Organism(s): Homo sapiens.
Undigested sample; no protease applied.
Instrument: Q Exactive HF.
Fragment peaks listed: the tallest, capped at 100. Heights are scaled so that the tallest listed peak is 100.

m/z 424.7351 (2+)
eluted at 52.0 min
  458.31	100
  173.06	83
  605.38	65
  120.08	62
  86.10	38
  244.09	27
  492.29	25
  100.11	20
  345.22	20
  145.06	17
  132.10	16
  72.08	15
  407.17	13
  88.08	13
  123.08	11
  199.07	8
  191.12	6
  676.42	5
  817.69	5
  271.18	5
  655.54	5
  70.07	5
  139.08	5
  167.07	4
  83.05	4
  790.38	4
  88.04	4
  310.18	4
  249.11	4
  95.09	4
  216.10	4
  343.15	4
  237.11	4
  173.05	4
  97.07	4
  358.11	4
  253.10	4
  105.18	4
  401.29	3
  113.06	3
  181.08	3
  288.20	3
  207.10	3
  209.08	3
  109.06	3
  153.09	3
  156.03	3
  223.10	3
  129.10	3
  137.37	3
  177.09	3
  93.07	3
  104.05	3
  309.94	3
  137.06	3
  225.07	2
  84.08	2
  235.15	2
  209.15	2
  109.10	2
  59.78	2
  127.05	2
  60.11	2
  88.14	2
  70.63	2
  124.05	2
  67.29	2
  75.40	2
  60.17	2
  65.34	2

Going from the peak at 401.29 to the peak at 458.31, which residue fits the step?
That is a gap of 57.02, so it matches glycine (G) (residue mass 57.02).

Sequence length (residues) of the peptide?
8 residues in total.

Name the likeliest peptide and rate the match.
DGAFGIRI
Confidence: very high
Runners-up: nothing close

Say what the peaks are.
y1 (132.10); y2 (288.20); y3 (401.29); y4 (458.31); y5 (605.38); y6 (676.42); b2 (173.06); b3 (244.09); y2-NH3 (271.18); a1 (88.04); a2 (145.06); a3 (216.10); imm(L/I) (86.10); imm(F) (120.08)

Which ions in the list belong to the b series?
b2 and b3.

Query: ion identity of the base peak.
At m/z 458.31 the ion is y4, which denotes the last 4 residues (GIRI), charge 1+.

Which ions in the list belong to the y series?
y1, y2, y3, y4, y5 and y6.

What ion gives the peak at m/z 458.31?
You are looking at y4 at m/z 458.31, which corresponds to the last 4 residues (GIRI), charge 1+.